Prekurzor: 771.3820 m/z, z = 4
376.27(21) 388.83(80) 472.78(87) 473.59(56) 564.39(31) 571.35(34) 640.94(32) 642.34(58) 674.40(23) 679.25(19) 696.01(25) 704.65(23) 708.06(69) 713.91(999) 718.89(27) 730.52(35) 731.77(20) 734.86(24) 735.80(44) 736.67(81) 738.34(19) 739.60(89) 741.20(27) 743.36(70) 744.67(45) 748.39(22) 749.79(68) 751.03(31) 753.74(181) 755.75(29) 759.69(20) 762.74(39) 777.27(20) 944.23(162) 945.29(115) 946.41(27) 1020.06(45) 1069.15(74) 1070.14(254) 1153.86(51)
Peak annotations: 376.27 is y1+ | 564.39 is y3+ | 388.83 is y5++ | 944.23 is y7+ | 472.78 is y7++ | 640.94 is b9++ | 1070.14 is b19++ | 713.91 is b19+++ | 945.29 is y7+ M+1
Peptide: [TMT6plex]-SLADYRTEDSNAGN[Deamidated]SGGNVPAPDSTK[TMT6plex]
Chance of being right: 25%
Competing matches: [TMT6plex]-SLADYRTEDSNAGNSGGN[Deamidated]VPAPDSTK[TMT6plex] [20%]; [TMT6plex]-SLADYRTEDSNAGNSGGNVPAPDSTK[TMT6plex] via the M+1 peak [20%]; [TMT6plex]-SLADYRTEDSN[Deamidated]AGNSGGNVPAPDSTK[TMT6plex] [20%]; other [15%]
Neutral mass: 3081.499 Da

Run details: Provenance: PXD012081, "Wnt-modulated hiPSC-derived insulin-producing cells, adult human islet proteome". Material from Homo sapiens was analysed. Sample conditions: run type: fraction series; material: hiPSC-derived pancreatic endocrine cells and adult pancreatic islets (mixed in TMT pool); extract: basic pH reversed-phase peptide fraction. Proteolytic enzyme: trypsin. The instrument in this experiment was Orbitrap Fusion; ions were fragmented by CID. The fragment scans are low resolution (about ±0.5 m/z).